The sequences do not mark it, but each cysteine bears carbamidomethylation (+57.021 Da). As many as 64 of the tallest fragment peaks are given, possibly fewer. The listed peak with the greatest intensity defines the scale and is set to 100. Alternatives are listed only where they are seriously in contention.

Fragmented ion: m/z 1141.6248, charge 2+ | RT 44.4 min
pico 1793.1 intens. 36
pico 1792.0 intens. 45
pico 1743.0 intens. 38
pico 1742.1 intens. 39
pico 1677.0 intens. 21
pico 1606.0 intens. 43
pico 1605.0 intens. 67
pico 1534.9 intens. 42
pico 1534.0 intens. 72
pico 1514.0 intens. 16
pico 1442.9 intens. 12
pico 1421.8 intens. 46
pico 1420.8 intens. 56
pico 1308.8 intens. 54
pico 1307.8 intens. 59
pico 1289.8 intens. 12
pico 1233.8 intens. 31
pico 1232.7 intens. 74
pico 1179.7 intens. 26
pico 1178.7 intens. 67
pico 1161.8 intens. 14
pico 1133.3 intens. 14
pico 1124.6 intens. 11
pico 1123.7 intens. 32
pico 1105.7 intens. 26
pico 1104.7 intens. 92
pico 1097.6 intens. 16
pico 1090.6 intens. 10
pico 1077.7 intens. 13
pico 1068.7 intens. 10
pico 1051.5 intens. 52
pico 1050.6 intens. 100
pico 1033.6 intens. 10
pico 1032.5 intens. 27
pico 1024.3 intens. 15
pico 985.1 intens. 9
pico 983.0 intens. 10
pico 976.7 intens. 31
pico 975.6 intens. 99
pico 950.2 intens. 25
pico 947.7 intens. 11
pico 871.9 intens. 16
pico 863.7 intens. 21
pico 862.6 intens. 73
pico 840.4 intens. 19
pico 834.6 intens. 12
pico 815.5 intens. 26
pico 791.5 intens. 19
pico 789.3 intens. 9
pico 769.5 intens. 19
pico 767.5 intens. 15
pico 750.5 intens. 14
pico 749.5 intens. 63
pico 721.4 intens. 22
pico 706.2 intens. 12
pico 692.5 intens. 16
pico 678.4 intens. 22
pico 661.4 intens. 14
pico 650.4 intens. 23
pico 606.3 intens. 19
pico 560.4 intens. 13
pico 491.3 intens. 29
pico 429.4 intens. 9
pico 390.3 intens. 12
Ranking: {"LAEAGVHALIEKPLAYDTTAAK": 0.99}
Modified residues: none; Calculated monoisotopic mass: 2281.2318 Da; Bond coverage: 14 of 21; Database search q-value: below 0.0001
Interpreted peaks:
- y4, 390.3
- y5, 491.3
- y6, 606.3
- a7, 650.4
- b7-NH3, 661.4
- b7, 678.4
- a8, 721.4
- b8, 749.5
- b8 M+1, 750.5
- y14 2+, 767.5
- y7, 769.5
- a9, 834.6
- y8, 840.4
- b9, 862.6
- b9 M+1, 863.7
- a10, 947.7
- b10, 975.6
- b10 M+1, 976.7
- y19 2+, 985.1
- y10-H2O, 1032.5
- y10, 1050.6
- y10 M+1, 1051.5
- b21 2+, 1068.7
- b11, 1104.7
- b11 M+1, 1105.7
- y11-NH3, 1161.8
- y11, 1178.7
- y11 M+1, 1179.7
- b12, 1232.7
- b12 M+1, 1233.8
- y12-H2O, 1289.8
- y12, 1307.8
- y12 M+1, 1308.8
- y13, 1420.8
- y13 M+1, 1421.8
- b14, 1442.9
- b15, 1514.0
- y14, 1534.0
- y14 M+1, 1534.9
- y15, 1605.0
- y15 M+1, 1606.0
- b16, 1677.0
- y16, 1742.1
- y16 M+1, 1743.0
- b17, 1792.0
- b17 M+1, 1793.1

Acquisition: Taxonomy: Cutibacterium granulosum DSM 20700. Protein digestion was performed with trypsin. Instrument used: Orbitrap Fusion Lumos. Fragmentation used: CID. Fragment m/z values are accurate only to about 0.5.